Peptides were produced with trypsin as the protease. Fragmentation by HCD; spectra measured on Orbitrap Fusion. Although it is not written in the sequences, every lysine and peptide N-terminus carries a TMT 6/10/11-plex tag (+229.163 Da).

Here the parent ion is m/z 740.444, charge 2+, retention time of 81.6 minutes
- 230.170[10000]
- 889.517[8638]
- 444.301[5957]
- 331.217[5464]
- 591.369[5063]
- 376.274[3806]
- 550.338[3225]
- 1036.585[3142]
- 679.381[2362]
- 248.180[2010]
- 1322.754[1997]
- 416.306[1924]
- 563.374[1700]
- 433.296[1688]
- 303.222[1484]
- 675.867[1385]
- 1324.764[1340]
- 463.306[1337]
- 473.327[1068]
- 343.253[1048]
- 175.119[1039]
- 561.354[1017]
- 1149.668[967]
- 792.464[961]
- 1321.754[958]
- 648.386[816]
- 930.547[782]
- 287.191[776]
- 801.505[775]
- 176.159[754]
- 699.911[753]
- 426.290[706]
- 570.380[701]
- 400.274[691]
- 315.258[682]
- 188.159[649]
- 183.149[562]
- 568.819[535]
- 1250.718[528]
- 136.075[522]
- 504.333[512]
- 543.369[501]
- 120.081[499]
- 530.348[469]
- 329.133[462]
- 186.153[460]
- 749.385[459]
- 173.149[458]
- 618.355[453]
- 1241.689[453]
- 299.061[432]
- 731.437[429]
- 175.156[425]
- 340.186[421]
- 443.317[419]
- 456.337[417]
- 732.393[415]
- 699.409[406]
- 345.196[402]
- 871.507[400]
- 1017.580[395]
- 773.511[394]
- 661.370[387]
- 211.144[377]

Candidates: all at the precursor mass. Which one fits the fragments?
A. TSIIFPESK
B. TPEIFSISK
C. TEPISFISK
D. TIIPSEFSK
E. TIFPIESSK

E, i.e. TIFPIESSK. How many b and y ions does each candidate match? 5 for A, 5 for B, 5 for C, 7 for D and 14 for E.

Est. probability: 99%
Fragment annotation: 230.17 (cleaved tag) | 889.52 (y6) | 444.30 (b2) | 331.22 (b1) | 591.37 (b3) | 376.27 (y1) | 550.34 (y3) | 1036.59 (y7) | 679.38 (y4) | 416.31 (a2) | 563.37 (a3) | 303.22 (a1) | 463.31 (y2) | 1149.67 (y8) | 792.46 (y5) | 930.55 (b6) | 801.51 (b5) | 426.29 (b2-H2O) | 183.15 (PI-CO internal) | 120.08 (Imm-F) | 731.44 (p-H2O++) | 340.19 (PIE internal) | 871.51 (y6-H2O) | 1017.58 (b7) | 773.51 (a5) | 661.37 (y4-H2O) | 211.14 (PI internal)